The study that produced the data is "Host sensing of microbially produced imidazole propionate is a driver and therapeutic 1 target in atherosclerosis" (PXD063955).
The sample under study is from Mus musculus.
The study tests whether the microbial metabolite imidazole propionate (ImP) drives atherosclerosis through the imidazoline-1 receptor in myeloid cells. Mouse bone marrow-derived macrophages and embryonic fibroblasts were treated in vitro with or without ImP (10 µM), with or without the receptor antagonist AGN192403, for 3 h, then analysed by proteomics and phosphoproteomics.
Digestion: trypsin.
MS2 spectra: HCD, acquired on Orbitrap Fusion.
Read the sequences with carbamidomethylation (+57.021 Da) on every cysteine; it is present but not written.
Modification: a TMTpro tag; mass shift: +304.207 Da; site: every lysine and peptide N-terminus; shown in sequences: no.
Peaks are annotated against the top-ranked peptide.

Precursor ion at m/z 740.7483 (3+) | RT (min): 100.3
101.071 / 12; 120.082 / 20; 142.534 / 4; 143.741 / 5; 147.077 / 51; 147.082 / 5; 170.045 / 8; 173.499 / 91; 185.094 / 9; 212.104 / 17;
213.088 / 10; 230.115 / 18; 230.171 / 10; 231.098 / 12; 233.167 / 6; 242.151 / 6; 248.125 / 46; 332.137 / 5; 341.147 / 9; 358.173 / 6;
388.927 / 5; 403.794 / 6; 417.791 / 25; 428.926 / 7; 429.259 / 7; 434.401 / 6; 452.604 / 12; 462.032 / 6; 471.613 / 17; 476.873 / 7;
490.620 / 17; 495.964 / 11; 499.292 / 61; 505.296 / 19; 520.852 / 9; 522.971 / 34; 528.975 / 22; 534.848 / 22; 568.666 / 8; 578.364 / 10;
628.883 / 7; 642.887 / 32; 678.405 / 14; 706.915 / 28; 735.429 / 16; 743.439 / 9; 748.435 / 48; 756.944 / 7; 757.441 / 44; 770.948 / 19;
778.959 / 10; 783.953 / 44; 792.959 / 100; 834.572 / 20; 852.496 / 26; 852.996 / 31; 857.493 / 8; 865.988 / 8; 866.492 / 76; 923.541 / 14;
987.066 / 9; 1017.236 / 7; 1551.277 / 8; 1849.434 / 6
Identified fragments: y1 147.077; y2 248.125; b2 834.572; b2^2 417.791; b4^2 534.848; b5^2 578.364; b6^2 642.887; b7^2 678.405; b8^2 706.915; b9^2 757.441; b10^2 792.959; b11^2 866.492; b13^2 987.066; y2-18 230.115; y2-17 231.098; y3-18 358.173; b9-18^2 748.435; b10-18^2 783.953; b11-18^2 857.493; int. IQ 242.151; immonium Q 101.071; immonium F 120.082
Ranked matches:
1. PKPHSEAGTAFIQTQ (99%)
PTMs: only the fixed ones; Intensity explained: 52%; Neutral mass: 2219.223 Da; Cleavage: one end was not made by the enzyme; Stretches of unproven order: P1-K2, P3-H4, I12-Q13